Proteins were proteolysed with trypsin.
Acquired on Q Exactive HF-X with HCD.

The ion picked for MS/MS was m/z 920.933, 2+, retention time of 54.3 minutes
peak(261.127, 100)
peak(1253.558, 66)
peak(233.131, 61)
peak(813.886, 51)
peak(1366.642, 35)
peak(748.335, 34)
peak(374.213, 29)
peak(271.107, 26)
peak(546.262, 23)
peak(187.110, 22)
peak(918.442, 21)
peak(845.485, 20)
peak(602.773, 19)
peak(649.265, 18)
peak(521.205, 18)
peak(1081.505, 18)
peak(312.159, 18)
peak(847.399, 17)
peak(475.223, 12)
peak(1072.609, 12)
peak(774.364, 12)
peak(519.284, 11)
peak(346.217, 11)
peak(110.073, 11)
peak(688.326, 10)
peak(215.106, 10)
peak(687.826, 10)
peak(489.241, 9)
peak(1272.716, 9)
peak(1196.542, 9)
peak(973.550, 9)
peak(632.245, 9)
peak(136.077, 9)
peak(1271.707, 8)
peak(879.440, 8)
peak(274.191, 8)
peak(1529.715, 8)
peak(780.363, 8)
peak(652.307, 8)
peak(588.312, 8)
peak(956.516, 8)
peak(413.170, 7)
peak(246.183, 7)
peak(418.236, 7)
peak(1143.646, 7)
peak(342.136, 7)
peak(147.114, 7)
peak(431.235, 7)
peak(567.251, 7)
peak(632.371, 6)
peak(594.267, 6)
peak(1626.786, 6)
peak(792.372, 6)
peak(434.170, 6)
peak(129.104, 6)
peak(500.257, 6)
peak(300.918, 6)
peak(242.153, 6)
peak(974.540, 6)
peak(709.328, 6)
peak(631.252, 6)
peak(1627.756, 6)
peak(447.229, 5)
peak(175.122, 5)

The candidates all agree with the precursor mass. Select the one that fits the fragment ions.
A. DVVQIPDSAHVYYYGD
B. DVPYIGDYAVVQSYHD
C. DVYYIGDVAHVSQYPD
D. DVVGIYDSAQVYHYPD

Choice B (DVPYIGDYAVVQSYHD).

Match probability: 99%
Peak labels:
- PY internal, 261.127
- y11, 1253.558
- PY-28 internal, 233.131
- y14^2, 813.886
- y12, 1366.642
- y6, 748.335
- PYI internal, 374.213
- y2, 271.107
- PYIGD internal, 546.262
- a2, 187.110
- y8, 918.442
- y5, 649.265
- y4, 521.205
- y9, 1081.505
- b3, 312.159
- y7, 847.399
- b4, 475.223
- H immonium, 110.073
- b2, 215.106
- y10, 1196.542
- y5-17, 632.245
- Y immonium, 136.077
- y13, 1529.715
- b5, 588.312
- PYIG internal, 431.235
- y3, 434.170
- PYIGDY internal, 709.328
- y5-18, 631.252
- a4, 447.229